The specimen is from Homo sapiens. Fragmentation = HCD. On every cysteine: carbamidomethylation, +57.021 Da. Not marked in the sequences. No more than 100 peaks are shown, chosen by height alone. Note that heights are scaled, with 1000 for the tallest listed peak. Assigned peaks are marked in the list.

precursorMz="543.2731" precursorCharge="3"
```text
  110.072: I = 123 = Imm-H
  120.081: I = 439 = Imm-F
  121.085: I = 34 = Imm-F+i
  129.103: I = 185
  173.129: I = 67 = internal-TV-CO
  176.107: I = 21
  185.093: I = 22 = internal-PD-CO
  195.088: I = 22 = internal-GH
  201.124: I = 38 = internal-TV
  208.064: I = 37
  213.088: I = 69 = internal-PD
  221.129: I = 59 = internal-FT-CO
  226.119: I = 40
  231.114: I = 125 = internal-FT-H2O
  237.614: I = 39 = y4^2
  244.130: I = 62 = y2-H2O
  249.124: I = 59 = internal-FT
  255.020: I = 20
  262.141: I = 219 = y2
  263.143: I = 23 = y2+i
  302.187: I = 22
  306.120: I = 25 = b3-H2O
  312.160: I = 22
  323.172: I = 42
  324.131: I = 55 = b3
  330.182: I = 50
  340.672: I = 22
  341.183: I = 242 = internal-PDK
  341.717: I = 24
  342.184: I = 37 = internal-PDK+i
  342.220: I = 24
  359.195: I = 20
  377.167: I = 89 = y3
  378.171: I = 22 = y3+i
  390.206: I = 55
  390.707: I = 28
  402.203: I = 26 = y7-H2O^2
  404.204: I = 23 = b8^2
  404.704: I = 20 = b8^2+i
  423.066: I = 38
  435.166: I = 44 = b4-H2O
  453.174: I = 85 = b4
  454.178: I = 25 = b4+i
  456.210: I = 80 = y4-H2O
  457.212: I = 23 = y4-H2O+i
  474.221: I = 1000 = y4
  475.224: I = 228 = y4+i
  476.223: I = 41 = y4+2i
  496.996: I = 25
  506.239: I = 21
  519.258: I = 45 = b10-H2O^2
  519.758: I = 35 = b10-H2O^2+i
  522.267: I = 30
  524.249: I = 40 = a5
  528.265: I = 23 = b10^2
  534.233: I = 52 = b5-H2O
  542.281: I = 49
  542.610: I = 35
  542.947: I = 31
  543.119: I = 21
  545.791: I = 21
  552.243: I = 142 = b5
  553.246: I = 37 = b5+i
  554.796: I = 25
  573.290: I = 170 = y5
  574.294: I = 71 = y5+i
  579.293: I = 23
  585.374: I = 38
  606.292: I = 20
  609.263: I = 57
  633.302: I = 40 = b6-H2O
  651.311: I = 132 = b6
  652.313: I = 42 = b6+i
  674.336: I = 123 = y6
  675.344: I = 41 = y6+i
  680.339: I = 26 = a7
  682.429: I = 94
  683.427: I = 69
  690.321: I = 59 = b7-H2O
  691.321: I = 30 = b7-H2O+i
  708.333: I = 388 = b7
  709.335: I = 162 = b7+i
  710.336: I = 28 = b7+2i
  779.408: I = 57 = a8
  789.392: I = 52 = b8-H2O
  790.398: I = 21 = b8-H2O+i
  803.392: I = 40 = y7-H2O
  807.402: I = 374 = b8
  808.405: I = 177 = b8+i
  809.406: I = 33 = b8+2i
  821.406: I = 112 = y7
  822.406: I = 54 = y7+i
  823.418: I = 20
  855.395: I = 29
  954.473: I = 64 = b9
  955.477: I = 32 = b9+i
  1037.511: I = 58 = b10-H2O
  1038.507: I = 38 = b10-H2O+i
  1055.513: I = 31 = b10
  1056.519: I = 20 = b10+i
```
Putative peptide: EGHEVVGVFTVPDKD
Chance of being right: 0.99
Mods: none | Monoisotopic mass: 1626.7890 Da | Species: Homo sapiens | Observed mass: 1626.797 Da | Residues whose order the peaks leave open: E1-H3, K14-D15